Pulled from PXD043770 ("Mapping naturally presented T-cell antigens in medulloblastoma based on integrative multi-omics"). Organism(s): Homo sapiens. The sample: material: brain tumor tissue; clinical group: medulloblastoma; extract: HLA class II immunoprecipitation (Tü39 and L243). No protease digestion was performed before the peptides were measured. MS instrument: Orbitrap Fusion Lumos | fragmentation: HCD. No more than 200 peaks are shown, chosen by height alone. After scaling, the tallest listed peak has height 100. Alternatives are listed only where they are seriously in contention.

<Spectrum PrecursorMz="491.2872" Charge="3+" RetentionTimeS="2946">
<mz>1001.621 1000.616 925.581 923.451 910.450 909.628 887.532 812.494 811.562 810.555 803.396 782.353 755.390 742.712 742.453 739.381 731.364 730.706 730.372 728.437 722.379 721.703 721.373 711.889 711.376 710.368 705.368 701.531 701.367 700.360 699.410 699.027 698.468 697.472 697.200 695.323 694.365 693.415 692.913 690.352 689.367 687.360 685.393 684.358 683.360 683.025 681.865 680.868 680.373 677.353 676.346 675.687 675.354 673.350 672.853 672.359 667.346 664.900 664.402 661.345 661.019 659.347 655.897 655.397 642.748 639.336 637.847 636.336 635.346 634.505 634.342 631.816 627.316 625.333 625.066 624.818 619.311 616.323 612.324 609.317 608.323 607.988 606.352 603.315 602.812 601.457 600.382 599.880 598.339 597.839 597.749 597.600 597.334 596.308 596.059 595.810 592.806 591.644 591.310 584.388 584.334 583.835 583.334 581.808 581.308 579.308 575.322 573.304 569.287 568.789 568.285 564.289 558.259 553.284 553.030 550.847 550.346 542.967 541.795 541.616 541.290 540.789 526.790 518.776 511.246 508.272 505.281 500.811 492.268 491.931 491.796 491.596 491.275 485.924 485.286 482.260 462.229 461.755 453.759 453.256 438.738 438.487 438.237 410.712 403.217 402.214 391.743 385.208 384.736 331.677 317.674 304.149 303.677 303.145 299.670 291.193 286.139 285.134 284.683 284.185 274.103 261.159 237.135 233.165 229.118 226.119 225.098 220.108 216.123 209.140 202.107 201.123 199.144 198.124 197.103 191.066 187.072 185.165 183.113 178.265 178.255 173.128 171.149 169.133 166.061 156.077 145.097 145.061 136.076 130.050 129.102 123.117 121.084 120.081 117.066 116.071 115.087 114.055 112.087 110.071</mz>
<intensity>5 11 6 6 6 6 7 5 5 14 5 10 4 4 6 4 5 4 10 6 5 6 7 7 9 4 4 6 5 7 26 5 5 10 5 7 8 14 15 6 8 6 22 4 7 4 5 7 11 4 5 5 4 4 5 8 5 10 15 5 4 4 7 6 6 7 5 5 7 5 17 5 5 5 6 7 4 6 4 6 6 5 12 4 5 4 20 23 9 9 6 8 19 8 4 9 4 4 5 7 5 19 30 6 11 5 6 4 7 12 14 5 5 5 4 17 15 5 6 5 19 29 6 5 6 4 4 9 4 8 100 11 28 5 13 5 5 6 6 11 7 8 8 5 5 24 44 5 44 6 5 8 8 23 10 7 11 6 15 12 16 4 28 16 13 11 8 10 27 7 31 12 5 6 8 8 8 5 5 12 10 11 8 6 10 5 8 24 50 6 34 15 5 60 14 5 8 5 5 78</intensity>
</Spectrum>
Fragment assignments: 112.087 Imm-R-NH3, 117.066 a(2), 145.061 b(2), 191.066 y(2), 274.103 b(3), 286.139 y(3)-H2O, 485.286 prec-H2O³⁺, 500.811 y(9)²⁺, 550.346 y(10)²⁺, 550.847 y(10)²⁺ M+1, 599.880 y(11)²⁺, 600.382 y(11)²⁺ M+1, 655.397 y(12)-H2O²⁺, 655.897 y(12)-H2O²⁺ M+1, 664.402 y(12)²⁺, 664.900 y(12)²⁺ M+1, 672.359 b(7), 692.913 y(13)²⁺, 693.415 y(13)²⁺ M+1, 887.532 y(8), 1000.616 y(9), 1001.621 y(9) M+1
Best match: SGEVVLSRKVLLDG
Confidence in the match: 99%
Alternatives: nothing close
Modifications: none; Chemical formula: C64H114N18O21; Monoisotopic mass: 1470.8406 Da; Cleavages seen: 8 of 13; Species: Homo sapiens; Observed mass: 1470.840 Da; Residues whose order the peaks leave open: R8-L12, D13-G14